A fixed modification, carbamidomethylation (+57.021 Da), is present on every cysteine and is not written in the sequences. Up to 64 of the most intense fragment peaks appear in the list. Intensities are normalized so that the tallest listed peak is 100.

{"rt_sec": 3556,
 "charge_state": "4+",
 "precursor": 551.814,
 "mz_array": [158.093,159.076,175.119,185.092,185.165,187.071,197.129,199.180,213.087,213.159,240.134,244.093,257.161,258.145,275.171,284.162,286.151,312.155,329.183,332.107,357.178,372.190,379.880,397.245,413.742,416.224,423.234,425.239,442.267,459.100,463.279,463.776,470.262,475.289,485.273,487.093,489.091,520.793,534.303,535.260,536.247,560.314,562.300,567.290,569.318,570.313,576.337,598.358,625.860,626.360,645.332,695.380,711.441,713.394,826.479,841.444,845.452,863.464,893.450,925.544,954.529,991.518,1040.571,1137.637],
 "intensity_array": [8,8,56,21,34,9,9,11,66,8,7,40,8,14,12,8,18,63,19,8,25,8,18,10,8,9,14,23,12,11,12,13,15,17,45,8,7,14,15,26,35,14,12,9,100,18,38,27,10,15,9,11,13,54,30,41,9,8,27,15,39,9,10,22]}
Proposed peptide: GGELLKDAGLLPDVLHTSLQK
P(correct): 99%
PTMs: none | Explained intensity: 64% | Backbone bonds with an ion: 13 of 20 | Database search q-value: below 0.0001 | From protein: 2,3-bisphosphoglycerate-dependent phosphoglycerate mutase (gpmA, A0ABY6I7I8) | Residues: 43-63 | Taxon: Streptomyces peucetius | Precursor neutral mass: 2203.227 Da
Matched peaks: 159.08 -> internal GE-CO | 185.09 -> internal PD-CO | 185.17 -> internal VL-CO | 187.07 -> internal GE | 213.09 -> internal PD | 213.16 -> internal VL | 244.09 -> b3 | 257.16 -> y2-H2O | 258.15 -> y2-NH3 | 275.17 -> y2 | 312.16 -> internal PDV | 329.18 -> a4 | 357.18 -> b4 | 372.19 -> internal KDAG | 379.88 -> y10 3+ | 413.74 -> y7 2+ | 425.24 -> internal LPDV | 442.27 -> a5 | 463.28 -> y8 2+ | 470.26 -> b5 | 475.29 -> y4 | 520.79 -> y9 2+ | 560.31 -> y10-H2O 2+ | 562.30 -> internal PDVLH | 569.32 -> y10 2+ | 576.34 -> y5 | 598.36 -> b6 | 625.86 -> y11 2+ | 626.36 -> y11 2+ isotope | 695.38 -> b7-H2O | 826.48 -> y7 | 841.44 -> b9 | 925.54 -> y8 | 954.53 -> b10 | 1040.57 -> y9 | 1137.64 -> y10

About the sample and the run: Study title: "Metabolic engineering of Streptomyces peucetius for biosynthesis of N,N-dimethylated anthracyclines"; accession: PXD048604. Origin (species): Streptomyces peucetius subsp. caesius. Protease used: trypsin. Which instrument and fragmentation? Q Exactive HF and HCD.